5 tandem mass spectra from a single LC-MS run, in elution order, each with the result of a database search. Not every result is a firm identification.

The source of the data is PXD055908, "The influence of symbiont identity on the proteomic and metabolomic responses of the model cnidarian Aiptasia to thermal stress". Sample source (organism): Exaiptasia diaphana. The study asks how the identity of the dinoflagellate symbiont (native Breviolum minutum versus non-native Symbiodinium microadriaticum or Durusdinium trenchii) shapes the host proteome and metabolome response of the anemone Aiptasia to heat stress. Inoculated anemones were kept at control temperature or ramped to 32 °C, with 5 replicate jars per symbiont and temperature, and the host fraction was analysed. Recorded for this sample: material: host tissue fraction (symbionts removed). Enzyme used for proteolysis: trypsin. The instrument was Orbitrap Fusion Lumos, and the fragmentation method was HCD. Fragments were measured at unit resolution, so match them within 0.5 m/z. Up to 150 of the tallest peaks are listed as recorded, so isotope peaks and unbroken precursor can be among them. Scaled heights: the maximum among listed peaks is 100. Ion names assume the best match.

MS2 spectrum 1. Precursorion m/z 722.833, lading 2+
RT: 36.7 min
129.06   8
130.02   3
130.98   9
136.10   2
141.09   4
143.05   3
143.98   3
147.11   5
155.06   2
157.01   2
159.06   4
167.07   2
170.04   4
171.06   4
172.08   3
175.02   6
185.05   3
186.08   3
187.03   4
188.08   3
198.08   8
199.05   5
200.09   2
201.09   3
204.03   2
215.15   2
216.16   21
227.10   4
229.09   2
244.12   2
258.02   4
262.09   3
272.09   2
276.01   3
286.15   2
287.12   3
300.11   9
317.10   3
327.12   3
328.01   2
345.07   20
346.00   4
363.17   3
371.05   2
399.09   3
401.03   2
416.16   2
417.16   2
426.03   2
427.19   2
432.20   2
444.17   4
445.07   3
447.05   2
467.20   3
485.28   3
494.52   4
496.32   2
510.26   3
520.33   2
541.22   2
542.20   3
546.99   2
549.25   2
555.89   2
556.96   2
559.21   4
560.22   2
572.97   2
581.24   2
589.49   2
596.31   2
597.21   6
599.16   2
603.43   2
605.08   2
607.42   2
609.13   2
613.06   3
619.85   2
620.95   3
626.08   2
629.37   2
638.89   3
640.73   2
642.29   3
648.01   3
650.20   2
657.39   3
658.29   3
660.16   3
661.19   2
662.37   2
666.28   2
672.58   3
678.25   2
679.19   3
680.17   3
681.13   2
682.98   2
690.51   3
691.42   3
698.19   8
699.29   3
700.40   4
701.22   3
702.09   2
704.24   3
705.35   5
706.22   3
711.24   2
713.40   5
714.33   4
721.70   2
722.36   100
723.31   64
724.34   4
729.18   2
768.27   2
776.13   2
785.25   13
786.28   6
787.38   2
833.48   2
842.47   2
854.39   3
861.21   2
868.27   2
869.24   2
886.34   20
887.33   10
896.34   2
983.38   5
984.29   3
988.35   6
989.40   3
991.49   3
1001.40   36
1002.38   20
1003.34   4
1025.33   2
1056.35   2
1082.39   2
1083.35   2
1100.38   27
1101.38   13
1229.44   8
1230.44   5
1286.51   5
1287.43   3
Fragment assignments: 130.98 is a1+ | 157.01 is y1-H2O+ | 159.06 is b1+ | 175.02 is y1+ | 198.08 is b2-H2O+ | 216.16 is b2+ | 262.09 is y2+ | 317.10 is a3+ | 327.12 is b3-H2O+ | 345.07 is b3+ | 363.17 is y3+ | 416.16 is a4+ | 426.03 is b4-H2O+ | 444.17 is b4+ | 510.26 is y4+ | 541.22 is b5-H2O+ | 559.21 is b5+ | 597.21 is y5+ | 642.29 is b6-H2O+ | 660.16 is b6+ | 698.19 is y6+ | 699.29 is y6+ isotope | 729.18 is b7-H2O+ | 768.27 is y7-NH3+ | 785.25 is y7+ | 786.28 is y7+ isotope | 886.34 is y8+ | 887.33 is y8+ isotope | 983.38 is y9-H2O+ | 1001.40 is y9+ | 1002.38 is y9+ isotope | 1100.38 is y10+ | 1101.38 is y10+ isotope | 1229.44 is y11+ | 1230.44 is y11+ isotope | 1286.51 is y12+ | 1287.43 is y12+ isotope
Peptide candidates:
  (cam)-TGEVDTSTSFTSR	fairly high
Calculated mass: 1443.6478 Da
Bond coverage: 12 of 12
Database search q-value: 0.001

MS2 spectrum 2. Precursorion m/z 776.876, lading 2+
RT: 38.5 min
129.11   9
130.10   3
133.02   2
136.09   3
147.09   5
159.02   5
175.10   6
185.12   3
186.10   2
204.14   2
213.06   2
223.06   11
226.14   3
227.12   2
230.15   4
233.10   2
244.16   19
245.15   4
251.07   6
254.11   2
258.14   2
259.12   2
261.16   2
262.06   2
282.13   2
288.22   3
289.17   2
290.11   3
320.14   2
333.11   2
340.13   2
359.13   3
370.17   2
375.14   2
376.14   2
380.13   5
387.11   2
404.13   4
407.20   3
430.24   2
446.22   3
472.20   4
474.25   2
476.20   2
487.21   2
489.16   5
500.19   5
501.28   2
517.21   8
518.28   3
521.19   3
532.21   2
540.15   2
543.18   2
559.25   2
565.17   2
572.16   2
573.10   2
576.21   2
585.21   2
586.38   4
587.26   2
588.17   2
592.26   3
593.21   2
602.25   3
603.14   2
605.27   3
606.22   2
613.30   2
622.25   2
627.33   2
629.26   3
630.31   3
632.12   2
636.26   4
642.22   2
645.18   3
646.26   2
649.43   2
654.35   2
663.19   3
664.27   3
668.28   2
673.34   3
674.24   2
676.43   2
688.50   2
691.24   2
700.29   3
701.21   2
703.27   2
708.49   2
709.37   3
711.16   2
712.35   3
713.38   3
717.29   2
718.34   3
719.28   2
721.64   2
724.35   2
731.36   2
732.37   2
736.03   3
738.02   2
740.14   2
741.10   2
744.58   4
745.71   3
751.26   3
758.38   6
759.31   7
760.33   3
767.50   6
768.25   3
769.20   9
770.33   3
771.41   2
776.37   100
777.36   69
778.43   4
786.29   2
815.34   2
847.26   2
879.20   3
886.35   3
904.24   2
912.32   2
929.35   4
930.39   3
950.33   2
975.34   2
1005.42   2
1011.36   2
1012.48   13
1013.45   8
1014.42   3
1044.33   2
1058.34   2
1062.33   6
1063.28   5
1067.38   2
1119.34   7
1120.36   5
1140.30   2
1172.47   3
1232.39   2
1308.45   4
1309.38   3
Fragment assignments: 129.11 is y1-H2O+ | 136.09 is imm Y | 147.09 is y1+ | 223.06 is a2+ | 226.14 is y2-H2O+ | 233.10 is b2-H2O+ | 244.16 is y2+ | 251.07 is b2+ | 359.13 is y3+ | 380.13 is b3+ | 487.21 is y4+ | 540.15 is b4+ | 586.38 is y5+ | 673.34 is y6+ | 767.50 is precursor-H2O++ | 1012.48 is y9+ | 1013.45 is y9+ isotope
Peptide candidates:
  SYEC(cam)PEISVKDPK selected as M+1	high
Calculated mass: 1550.7287 Da
Bond coverage: 9 of 12
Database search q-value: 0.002

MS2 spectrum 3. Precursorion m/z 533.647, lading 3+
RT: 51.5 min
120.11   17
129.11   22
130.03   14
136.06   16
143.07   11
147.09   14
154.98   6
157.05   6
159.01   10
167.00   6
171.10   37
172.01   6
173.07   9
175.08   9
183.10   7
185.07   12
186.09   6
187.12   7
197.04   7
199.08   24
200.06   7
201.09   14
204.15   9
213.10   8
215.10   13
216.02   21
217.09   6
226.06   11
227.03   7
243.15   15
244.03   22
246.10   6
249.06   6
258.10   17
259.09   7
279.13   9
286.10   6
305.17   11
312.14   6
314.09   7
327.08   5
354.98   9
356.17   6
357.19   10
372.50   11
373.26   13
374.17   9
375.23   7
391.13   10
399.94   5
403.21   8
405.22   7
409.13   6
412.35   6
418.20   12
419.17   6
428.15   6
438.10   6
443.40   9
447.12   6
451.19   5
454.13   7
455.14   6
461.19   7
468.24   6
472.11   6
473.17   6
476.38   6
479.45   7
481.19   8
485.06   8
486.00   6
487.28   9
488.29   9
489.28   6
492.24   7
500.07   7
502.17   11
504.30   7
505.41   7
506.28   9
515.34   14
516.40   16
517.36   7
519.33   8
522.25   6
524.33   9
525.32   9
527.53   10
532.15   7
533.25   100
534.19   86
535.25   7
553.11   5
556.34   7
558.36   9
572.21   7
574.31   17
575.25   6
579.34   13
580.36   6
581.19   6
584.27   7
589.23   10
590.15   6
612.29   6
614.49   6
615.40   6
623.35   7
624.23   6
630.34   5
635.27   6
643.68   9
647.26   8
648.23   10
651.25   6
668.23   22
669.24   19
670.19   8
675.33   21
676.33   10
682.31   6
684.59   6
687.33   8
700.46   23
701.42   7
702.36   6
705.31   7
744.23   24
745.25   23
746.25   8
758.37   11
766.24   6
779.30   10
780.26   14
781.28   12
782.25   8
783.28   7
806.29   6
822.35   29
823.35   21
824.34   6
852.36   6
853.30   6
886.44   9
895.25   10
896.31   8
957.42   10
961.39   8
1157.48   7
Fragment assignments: 129.11 is y1-H2O+ | 147.09 is y1+ | 171.10 is a2+ | 199.08 is b2+ | 246.10 is y2+ | 312.14 is b3+ | 479.45 is y9++ | 487.28 is y4+ | 556.34 is b11++ | 558.36 is y5+ | 579.34 is y11++ | 687.33 is y6+ | 700.46 is y13++ | 758.37 is y7+ | 886.44 is y8+
Peptide candidates:
  VVLEAEAQAEAIKVK selected as M+1	high
Calculated mass: 1596.9087 Da
Bond coverage: 11 of 14
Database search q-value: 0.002

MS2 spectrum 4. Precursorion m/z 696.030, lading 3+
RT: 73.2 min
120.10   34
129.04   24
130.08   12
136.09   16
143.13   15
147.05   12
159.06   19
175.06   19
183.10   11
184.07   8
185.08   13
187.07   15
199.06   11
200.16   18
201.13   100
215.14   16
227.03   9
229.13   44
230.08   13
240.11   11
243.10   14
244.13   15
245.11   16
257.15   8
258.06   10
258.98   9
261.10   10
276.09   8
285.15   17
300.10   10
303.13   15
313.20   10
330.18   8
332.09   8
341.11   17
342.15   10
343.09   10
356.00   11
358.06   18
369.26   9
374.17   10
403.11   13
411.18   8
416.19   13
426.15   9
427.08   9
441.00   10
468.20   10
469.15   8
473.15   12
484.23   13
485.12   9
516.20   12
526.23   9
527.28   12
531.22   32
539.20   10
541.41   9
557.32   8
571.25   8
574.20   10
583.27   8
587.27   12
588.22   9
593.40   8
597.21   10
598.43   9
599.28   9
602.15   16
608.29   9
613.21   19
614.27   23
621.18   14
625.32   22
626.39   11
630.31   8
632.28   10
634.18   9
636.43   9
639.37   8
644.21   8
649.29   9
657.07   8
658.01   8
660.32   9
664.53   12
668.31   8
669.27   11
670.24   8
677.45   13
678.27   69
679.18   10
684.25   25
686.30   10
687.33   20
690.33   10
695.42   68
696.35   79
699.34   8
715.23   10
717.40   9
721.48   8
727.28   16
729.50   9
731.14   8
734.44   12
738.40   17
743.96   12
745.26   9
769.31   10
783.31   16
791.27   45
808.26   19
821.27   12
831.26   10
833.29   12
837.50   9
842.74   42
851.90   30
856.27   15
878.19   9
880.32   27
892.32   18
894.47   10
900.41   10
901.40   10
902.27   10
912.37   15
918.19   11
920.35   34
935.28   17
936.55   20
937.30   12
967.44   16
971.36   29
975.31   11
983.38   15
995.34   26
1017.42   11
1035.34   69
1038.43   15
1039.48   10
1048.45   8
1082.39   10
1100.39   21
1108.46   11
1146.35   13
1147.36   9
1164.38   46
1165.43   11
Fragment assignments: 147.05 is y1+ | 276.09 is y2+ | 313.20 is b2+ or b5++ | 330.18 is y3-NH3+ | 526.23 is b4+ | 621.18 is y5+ | 625.32 is b5+ | 626.39 is b5+ isotope | 644.21 is y17+++ | 721.48 is b6-NH3+ | 731.14 is y13++ | 734.44 is y6+ | 738.40 is b6+ | 821.27 is y7+ | 935.28 is y8+ | 967.44 is b8+ | 1038.43 is b9+ | 1039.48 is b9+ isotope | 1048.45 is y9+
Peptide candidates:
  (cam)-VRVNVLNDALNSIC(cam)NAEK	very low

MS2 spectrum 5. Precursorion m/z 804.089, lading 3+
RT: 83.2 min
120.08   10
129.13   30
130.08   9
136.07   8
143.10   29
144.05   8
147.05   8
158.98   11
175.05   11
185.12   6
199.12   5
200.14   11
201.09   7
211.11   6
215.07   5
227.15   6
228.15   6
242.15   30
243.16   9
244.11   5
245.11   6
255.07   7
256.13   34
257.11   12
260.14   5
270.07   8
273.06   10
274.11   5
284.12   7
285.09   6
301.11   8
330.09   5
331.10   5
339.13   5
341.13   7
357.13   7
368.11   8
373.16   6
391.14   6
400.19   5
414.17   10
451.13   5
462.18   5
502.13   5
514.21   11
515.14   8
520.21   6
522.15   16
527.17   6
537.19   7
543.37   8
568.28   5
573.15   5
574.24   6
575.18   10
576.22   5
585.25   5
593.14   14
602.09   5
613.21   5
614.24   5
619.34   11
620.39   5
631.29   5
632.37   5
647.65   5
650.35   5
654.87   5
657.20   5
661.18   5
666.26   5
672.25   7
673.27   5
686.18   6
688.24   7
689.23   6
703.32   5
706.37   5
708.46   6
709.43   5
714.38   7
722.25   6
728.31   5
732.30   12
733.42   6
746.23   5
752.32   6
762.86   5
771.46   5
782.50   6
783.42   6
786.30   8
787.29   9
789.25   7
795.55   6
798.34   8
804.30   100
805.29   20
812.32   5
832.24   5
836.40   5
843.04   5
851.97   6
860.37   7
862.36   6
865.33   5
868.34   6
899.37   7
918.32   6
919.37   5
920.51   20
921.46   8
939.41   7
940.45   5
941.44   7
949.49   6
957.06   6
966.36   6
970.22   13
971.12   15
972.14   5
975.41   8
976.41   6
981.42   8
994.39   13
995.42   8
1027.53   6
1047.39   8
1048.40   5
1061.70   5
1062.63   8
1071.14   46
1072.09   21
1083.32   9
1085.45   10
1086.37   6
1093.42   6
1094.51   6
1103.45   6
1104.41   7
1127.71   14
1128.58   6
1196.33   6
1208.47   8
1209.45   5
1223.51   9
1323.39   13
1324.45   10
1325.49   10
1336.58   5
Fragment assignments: 129.13 is a1+ | 175.05 is y1+ | 242.15 is a2+ | 270.07 is b2+ | 357.13 is b3+ | 391.14 is y3+ | 520.21 is y4+ | 619.34 is y5+ | 620.39 is y5+ isotope | 666.26 is y11++ | 708.46 is b6+ | 732.30 is y6+ | 733.42 is y6+ isotope | 851.97 is y14++ | 860.37 is y7+ | 920.51 is y15++ | 971.12 is y16++ | 975.41 is y8+ | 976.41 is y8+ isotope | 1027.53 is y17++ | 1071.14 is y18++ | 1103.45 is y9+ | 1127.71 is y19++ | 1208.47 is b10+ | 1209.45 is b10+ isotope
Peptide candidates:
  (cam)-VISLTHELEEVQDKLVESER	fairly high
Calculated mass: 2409.2387 Da
Bond coverage: 16 of 19
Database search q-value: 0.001